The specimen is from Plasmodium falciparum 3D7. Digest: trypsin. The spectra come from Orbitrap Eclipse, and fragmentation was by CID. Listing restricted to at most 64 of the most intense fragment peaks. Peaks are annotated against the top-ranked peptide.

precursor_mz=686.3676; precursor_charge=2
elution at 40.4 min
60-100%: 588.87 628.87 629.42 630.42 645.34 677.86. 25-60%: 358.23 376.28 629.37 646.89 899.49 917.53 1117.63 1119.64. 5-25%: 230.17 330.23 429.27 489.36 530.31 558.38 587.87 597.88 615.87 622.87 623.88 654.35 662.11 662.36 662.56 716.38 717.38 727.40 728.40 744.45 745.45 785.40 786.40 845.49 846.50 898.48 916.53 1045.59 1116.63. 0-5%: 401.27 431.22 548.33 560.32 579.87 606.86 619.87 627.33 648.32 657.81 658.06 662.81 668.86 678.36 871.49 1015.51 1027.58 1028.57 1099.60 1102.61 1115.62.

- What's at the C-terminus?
  Lysine, i.e. K.

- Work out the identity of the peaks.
  376.28 y1 +K(+229.16)
489.36 y2 +I
727.40 y4 +AS(+79.97)
358.23 b1 +(+229.16)-Q
429.27 b2 +A
530.31 b3 +T
645.34 b4 +D
716.38 b5 +A
558.38 y3-H3PO4
629.42 y4-H3PO4
744.45 y5-H3PO4
845.49 y6-H3PO4
916.53 y7-H3PO4
627.33 b4-H2O
785.40 b6-H3PO4
898.48 b7-H3PO4
330.23 a1
401.27 a2
230.17 intact tag

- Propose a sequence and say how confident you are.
  (+229.16)-QATDAS(+79.97)IK(+229.16)
Reliability: very strong

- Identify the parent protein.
  Uncharacterized protein (PF3D7_1115800, Q8IIK7), residues 224 to 231.